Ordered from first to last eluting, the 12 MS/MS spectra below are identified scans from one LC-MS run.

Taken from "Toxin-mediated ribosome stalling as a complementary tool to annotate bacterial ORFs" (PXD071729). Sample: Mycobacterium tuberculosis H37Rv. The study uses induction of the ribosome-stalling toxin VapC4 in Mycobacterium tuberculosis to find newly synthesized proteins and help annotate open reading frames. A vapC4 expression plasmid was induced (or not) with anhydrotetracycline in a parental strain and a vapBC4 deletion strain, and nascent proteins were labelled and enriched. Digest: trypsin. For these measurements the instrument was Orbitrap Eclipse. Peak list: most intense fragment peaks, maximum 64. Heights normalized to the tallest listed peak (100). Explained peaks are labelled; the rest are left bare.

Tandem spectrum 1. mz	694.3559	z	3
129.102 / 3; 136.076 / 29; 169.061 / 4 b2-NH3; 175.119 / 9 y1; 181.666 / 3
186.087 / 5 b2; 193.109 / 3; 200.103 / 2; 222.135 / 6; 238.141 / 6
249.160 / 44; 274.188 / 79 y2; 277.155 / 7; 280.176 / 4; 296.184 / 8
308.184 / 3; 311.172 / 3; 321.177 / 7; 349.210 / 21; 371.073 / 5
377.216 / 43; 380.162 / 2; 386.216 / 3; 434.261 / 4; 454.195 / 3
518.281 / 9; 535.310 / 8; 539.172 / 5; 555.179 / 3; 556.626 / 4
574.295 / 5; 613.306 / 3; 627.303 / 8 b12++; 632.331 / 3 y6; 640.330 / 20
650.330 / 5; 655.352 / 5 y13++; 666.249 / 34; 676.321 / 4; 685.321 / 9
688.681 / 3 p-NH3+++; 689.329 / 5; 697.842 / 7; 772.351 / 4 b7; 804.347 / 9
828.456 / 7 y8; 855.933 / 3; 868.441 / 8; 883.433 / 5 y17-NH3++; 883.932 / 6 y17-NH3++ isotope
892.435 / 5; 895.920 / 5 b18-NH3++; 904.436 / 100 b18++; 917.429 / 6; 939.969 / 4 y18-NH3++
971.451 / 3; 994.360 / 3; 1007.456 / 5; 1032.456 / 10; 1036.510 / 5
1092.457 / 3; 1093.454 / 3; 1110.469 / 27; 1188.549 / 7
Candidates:
* GQLDDSRPGNGRPVTAADVR: 90%
Monoisotopic mass: 2080.0410 Da
Bonds covered: 6 of 19

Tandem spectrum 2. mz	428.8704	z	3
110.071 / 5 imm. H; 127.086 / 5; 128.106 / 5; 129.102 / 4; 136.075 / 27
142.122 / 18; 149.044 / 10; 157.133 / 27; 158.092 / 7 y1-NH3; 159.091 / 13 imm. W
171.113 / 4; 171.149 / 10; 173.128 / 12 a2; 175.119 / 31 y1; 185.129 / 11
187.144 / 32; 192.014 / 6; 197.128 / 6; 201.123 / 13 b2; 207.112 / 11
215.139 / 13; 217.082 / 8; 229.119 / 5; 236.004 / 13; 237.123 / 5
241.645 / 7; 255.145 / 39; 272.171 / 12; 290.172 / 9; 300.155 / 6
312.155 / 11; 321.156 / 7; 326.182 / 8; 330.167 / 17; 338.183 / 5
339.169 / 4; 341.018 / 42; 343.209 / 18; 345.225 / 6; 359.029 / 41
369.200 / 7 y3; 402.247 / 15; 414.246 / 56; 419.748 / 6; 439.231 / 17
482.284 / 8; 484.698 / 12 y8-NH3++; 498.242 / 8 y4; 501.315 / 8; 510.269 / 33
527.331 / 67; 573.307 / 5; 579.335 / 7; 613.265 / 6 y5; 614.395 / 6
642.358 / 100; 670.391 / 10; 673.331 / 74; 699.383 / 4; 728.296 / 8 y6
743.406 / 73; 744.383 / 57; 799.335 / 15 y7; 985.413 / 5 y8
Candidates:
* VTVWADDEHGR: 90%
Monoisotopic mass: 1283.5895 Da
Bonds covered: 8 of 10
Another precursor seems to contribute: ITDLAAPR [z=2] - b2 215.139, y2 272.171, b3 330.167, y3 343.209, y4 414.246, y5 527.331, y6 642.358, y7 743.406

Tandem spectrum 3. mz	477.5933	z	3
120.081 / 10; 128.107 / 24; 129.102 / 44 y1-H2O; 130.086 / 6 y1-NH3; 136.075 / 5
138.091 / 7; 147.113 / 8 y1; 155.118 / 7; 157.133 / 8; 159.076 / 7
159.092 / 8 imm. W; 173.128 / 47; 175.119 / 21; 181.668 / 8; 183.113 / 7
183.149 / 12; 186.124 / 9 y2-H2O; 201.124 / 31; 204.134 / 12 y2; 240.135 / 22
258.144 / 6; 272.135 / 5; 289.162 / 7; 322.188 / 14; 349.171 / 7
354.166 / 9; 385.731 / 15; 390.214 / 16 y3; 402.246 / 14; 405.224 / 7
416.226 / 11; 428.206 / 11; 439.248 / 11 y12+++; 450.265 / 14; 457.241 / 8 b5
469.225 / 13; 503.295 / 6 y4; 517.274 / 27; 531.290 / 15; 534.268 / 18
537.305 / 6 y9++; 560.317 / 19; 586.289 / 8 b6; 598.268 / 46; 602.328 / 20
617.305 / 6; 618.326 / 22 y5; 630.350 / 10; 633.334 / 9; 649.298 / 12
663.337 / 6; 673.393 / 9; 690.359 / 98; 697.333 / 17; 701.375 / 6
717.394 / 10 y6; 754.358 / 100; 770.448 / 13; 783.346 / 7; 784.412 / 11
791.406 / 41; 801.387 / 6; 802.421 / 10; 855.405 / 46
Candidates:
* DGGKVEKVDIWGK: 90%
Monoisotopic mass: 1429.7565 Da
Bonds covered: 10 of 12
Another precursor seems to contribute: RQPFTATITGSPR [z=3] - y1 175.119, y4 416.226, y5 517.274, b6 701.375, b7 802.421

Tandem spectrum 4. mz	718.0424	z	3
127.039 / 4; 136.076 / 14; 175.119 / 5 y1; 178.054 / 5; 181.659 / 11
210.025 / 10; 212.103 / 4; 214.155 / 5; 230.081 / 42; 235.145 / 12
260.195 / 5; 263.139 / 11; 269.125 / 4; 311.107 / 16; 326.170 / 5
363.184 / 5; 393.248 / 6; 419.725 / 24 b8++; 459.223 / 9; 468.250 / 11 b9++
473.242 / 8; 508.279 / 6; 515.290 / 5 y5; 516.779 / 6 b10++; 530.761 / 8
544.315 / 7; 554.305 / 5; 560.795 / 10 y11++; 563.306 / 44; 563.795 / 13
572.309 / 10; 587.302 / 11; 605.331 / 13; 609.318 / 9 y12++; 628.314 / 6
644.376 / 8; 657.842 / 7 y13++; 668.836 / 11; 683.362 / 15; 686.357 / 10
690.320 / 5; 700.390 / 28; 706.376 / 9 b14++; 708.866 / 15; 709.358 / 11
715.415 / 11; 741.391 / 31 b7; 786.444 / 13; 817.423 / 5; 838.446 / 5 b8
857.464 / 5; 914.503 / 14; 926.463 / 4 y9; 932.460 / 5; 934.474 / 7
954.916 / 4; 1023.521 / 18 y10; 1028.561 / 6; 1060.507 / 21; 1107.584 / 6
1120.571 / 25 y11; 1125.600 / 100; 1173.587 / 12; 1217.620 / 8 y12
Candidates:
* IDIRGDAPPPPPGQPEPGVSR: 90%
Monoisotopic mass: 2151.1073 Da
Bonds covered: 9 of 20

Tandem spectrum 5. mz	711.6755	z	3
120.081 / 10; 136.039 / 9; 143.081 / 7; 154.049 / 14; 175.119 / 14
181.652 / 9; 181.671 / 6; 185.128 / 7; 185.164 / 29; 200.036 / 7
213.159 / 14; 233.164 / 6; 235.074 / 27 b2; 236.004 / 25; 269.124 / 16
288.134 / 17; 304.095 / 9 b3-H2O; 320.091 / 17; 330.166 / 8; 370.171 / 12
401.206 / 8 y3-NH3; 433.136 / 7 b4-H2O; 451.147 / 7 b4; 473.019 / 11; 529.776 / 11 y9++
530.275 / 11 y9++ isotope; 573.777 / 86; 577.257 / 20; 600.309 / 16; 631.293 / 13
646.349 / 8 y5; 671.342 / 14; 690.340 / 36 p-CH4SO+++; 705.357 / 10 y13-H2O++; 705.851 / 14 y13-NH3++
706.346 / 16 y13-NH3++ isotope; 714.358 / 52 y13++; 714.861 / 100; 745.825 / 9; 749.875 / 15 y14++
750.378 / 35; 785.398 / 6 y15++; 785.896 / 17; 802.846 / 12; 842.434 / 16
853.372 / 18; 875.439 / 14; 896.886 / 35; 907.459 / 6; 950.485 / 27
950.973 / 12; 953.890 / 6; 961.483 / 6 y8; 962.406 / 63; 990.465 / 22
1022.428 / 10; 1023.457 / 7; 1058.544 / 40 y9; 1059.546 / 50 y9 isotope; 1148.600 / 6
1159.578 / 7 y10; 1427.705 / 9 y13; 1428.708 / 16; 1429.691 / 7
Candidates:
* SM(ox)SELAAPGNTPSLDEVRDK: 90%
Monoisotopic mass: 2132.0056 Da
Bonds covered: 9 of 19

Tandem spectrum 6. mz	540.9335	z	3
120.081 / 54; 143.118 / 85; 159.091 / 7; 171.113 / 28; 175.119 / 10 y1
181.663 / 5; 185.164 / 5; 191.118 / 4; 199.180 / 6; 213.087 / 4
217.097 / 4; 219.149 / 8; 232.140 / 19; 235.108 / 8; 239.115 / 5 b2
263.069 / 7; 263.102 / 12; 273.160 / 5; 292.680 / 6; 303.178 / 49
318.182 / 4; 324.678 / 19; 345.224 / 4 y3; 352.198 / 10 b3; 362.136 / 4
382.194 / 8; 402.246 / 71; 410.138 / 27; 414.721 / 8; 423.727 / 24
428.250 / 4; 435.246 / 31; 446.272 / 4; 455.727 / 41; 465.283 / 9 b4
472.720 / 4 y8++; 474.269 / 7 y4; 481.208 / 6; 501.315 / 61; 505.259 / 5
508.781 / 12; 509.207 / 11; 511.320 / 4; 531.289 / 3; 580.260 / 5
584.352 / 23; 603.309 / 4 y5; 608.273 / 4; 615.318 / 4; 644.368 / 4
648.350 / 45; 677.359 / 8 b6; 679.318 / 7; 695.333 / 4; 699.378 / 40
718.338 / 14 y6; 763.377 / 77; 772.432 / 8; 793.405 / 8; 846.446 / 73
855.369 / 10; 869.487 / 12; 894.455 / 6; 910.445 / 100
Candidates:
* THLLPDPEDEEAVR: 90%
Monoisotopic mass: 1619.7791 Da
Bonds covered: 9 of 13
Another precursor seems to contribute: AVFDM(ox)VVAGR [z=2] - b2 171.113, y2 232.140, y3 303.178, b3 318.182, y4 402.246, y5 501.315, y6 648.350, y7 763.377, y8 910.445

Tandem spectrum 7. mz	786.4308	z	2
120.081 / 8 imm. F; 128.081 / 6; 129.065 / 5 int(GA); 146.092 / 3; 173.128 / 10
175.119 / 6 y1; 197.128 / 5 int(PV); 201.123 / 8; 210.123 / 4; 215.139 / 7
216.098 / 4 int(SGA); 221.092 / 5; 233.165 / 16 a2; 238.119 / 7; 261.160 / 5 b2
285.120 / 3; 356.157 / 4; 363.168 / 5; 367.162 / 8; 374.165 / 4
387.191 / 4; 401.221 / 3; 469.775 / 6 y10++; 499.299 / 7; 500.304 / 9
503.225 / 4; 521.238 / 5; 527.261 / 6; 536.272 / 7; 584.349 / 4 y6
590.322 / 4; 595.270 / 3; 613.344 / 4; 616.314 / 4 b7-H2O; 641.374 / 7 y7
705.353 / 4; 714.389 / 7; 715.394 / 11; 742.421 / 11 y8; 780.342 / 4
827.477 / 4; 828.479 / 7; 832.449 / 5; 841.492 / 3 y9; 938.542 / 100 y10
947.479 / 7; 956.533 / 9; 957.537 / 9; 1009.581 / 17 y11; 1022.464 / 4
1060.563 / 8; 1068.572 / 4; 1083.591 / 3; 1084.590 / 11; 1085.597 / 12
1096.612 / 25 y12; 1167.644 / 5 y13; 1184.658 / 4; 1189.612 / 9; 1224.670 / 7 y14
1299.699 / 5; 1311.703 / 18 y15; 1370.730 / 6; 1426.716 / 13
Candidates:
* FISGASAPVTGPAAAVR: 99%
Monoisotopic mass: 1570.8467 Da
Bonds covered: 11 of 16
Another precursor seems to contribute: TVADVQQITNPNLR [z=2] - b2 201.123, y4 499.299, y5 613.344, y6 714.389, y7 827.477, y9 1083.591

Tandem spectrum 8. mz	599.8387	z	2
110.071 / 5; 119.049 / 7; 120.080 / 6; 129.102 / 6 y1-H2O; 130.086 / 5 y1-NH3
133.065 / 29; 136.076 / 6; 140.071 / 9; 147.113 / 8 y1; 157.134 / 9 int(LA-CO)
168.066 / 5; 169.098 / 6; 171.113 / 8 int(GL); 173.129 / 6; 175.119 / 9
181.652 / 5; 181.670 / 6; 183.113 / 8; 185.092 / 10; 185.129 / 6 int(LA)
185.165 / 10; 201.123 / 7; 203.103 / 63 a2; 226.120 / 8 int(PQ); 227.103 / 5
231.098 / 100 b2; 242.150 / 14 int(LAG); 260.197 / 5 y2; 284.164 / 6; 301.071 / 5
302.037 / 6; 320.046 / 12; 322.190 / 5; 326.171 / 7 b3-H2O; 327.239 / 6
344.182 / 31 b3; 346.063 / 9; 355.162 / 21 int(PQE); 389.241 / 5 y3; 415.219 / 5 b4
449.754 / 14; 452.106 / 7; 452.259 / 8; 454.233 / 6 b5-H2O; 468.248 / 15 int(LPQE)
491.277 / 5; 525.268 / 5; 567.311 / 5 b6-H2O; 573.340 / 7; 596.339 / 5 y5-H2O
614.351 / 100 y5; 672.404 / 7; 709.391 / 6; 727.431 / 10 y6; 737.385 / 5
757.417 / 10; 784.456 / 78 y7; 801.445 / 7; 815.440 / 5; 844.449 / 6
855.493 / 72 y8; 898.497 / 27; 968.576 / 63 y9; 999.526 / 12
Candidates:
* TELAGLPQEIK: 99%
Monoisotopic mass: 1197.6605 Da
Bonds covered: 8 of 10
Another precursor seems to contribute: VTTPEVLDVAR [z=2] - y1 175.119, b2 201.123, y5 573.340, y6 672.404, y7 801.445, y8 898.497

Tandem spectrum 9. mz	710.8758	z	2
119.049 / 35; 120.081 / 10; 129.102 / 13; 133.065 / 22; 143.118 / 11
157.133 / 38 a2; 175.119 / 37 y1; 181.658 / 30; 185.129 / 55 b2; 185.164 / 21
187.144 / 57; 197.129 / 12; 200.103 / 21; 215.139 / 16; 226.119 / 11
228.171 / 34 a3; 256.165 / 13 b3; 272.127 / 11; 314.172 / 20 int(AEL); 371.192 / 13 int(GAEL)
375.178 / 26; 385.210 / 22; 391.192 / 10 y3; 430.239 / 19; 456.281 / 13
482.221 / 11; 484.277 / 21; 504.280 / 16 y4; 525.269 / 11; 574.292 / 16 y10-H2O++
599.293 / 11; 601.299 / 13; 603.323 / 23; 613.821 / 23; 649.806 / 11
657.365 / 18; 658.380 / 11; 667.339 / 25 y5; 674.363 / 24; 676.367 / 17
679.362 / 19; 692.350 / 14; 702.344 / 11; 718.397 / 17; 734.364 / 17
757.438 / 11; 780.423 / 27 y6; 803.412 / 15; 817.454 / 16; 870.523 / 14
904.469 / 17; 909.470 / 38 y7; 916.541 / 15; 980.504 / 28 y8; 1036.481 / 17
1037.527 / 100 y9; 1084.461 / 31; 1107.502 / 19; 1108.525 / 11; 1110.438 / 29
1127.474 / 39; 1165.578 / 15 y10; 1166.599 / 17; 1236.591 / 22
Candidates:
* LAAQGAELYLTDR: 99%
Monoisotopic mass: 1419.7358 Da
Bonds covered: 10 of 12

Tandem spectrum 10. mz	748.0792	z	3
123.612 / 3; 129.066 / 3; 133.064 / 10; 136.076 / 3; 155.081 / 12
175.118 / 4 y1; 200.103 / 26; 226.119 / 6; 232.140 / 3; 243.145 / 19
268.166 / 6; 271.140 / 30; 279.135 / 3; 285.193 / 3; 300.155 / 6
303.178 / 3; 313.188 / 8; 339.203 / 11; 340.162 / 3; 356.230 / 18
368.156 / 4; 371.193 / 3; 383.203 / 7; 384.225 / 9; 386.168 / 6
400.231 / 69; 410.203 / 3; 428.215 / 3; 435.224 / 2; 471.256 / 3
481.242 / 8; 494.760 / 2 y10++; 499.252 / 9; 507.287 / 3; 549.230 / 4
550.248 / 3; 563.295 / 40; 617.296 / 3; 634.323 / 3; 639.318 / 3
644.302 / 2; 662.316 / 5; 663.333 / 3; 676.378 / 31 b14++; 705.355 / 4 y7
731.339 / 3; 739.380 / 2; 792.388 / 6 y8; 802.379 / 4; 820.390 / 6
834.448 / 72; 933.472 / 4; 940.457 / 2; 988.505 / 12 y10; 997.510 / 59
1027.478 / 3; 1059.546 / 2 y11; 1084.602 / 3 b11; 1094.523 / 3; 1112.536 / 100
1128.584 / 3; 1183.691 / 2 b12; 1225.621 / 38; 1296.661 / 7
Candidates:
* APPPIAHSTVLVAPVSPSTASSR: 90%
Monoisotopic mass: 2241.2117 Da
Bonds covered: 7 of 22
Another precursor seems to contribute: AGAALDYSALYPAGR [z=2] - b2 129.066, b3 200.103, y2 232.140, b4 271.140, y3 303.178, b5 384.225, y4 400.231, b6 499.252, y5 563.295, b7 662.316, b9 820.390, y8 834.448, b10 933.472, y9 997.510, y10 1112.536, y11 1225.621, y12 1296.661

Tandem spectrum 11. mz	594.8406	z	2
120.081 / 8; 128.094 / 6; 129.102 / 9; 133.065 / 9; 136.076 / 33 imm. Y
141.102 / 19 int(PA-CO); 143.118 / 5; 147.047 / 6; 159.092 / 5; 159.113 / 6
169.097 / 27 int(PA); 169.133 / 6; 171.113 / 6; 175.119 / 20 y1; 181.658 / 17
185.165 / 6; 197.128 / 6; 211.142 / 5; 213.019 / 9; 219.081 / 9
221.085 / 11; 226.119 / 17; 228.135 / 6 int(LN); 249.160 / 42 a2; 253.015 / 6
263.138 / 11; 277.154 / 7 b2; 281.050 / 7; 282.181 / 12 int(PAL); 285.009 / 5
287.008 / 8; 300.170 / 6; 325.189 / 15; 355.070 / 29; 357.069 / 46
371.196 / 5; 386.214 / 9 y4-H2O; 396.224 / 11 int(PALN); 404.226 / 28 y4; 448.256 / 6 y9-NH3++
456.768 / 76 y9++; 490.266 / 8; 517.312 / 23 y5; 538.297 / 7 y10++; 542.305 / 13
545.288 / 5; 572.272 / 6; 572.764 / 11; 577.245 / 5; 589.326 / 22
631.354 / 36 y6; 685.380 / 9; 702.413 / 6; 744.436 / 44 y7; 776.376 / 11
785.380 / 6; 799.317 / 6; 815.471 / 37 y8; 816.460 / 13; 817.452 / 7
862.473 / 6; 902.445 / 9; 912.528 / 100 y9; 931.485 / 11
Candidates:
* LYPALNLASAR: 99%
Monoisotopic mass: 1187.6663 Da
Bonds covered: 8 of 10

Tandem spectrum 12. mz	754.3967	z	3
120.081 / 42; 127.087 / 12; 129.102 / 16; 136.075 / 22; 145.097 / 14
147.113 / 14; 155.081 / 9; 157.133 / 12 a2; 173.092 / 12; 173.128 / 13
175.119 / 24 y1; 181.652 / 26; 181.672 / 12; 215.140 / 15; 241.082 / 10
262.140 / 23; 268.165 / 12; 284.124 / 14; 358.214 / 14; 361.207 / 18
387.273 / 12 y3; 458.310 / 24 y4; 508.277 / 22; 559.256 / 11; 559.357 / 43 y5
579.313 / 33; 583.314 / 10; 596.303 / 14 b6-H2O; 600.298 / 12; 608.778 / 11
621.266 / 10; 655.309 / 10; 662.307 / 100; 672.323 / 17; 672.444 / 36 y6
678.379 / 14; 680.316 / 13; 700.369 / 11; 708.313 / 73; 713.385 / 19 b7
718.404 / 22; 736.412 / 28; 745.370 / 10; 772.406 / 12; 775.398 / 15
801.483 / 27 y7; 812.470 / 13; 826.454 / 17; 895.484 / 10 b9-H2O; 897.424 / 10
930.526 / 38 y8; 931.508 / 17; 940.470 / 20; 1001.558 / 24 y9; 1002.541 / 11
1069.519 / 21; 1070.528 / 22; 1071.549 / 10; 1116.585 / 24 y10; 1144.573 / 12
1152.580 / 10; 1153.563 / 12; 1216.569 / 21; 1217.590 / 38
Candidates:
* IADQSVVVTMTDAEELTAVIR: 99%
Monoisotopic mass: 2260.1621 Da
Bonds covered: 10 of 20